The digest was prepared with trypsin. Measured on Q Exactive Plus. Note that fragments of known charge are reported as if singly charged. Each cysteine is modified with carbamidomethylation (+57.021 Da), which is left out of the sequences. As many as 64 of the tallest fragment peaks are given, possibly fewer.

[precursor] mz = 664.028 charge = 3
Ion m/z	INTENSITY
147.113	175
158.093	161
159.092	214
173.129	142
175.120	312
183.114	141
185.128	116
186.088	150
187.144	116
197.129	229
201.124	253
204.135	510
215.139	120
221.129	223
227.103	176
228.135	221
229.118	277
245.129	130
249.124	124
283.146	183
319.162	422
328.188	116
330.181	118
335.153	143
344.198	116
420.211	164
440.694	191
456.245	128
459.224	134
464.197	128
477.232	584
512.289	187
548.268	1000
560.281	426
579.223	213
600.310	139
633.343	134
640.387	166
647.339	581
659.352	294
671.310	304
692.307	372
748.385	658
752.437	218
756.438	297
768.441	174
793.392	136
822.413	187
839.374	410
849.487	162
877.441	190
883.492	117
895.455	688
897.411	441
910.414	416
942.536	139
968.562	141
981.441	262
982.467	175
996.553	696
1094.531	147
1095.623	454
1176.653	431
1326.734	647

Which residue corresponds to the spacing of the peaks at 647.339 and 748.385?
The gap amounts to 101.046; the matching residue is threonine (T) at residue mass 101.048.

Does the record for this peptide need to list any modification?
Yes, the peptide bears deamidation on N17.

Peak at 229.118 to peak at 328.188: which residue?
The gap amounts to 99.070; the matching residue is valine (V) at residue mass 99.068.

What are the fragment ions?
  147.113 y1
  201.124 a2
  204.135 y2
  221.129 int. FT-28
  228.135 int. VQ
  229.118 b2
  245.129 int. PF
  249.124 int. FT
  319.162 y3
  328.188 b3
  344.198 int. PFV
  420.211 y4
  456.245 b4
  459.224 y5-18
  477.232 y5
  512.289 int. PAPFV
  548.268 y6
  647.339 y7
  659.352 int. PAPFVF
  748.385 y8
  752.437 b7
  849.487 b8
  877.441 y9-18
  895.455 y9
  968.562 a9
  996.553 b9
  1095.623 b10

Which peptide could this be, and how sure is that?
LDVQKPAPFVFTVAGTN[+0.9840]GK
ID confidence: confident, 99%

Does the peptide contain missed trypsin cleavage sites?
It has none.

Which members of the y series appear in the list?
y1, y2, y3, y4, y5, y6, y7, y8 and y9.

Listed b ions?
b2, b3, b4, b7, b8, b9 and b10.